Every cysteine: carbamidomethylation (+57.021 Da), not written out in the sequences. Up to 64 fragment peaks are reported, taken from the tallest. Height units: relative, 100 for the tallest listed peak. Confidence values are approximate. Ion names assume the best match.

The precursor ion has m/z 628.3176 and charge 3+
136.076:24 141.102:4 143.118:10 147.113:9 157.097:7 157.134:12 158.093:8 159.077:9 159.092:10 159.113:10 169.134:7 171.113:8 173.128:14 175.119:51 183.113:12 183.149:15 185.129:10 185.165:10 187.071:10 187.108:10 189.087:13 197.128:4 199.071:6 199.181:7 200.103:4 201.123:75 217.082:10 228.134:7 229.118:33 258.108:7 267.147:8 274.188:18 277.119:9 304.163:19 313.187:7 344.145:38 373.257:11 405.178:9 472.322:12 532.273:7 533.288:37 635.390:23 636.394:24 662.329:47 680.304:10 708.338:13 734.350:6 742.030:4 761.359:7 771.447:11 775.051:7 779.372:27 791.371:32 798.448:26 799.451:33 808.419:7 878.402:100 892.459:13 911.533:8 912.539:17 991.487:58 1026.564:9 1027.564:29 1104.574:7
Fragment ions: b2 = 157.10, int AI-CO = 157.13, y1-NH3 = 158.09, int LS-CO = 173.13, y1 = 175.12, int LS-H2O = 183.11, int AI = 185.13, int SE-CO = 189.09, int SE-H2O = 199.07, int QA = 200.10, int LS = 201.12, int SE = 217.08, int EQ = 258.11, y4 2+ = 267.15, y2 = 274.19, int FE = 277.12, b3 = 304.16, int QAI = 313.19, y3 = 373.26, int FEQ = 405.18, y4 = 533.29, y5 = 662.33, b6 = 708.34, b7-H2O = 761.36, b7 = 779.37, y6 = 791.37, y7 = 878.40, b8 = 892.46, y8 = 991.49, y9 = 1104.57
Call: VGFFEQAILSEECVVR - firm
Explained intensity: 59%
Source protein: Protein arginine N-methyltransferase domain-containing protein (MXAN_4412, Q1D440)
Residues: 327-342
Protein's organism: Myxococcus xanthus
Observed mass: 1881.931 Da
Order not shown by the fragments: V1-G2, F4-Q6
Probable second peptide in the scan: DLDLYYLALR, 2+, precursor 627.84. Ions: b2 = 229.12, b3 = 344.15, y4 = 472.32, y5 = 635.39, y6 = 798.45, y7 = 911.53, y8 = 1026.56

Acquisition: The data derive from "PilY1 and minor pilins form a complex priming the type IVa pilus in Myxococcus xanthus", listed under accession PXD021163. Sample organism: Myxococcus xanthus DK 1622. Sample conditions: strain: DK1622 derivative. Proteolytic enzyme: trypsin. Spectrometer: Q Exactive.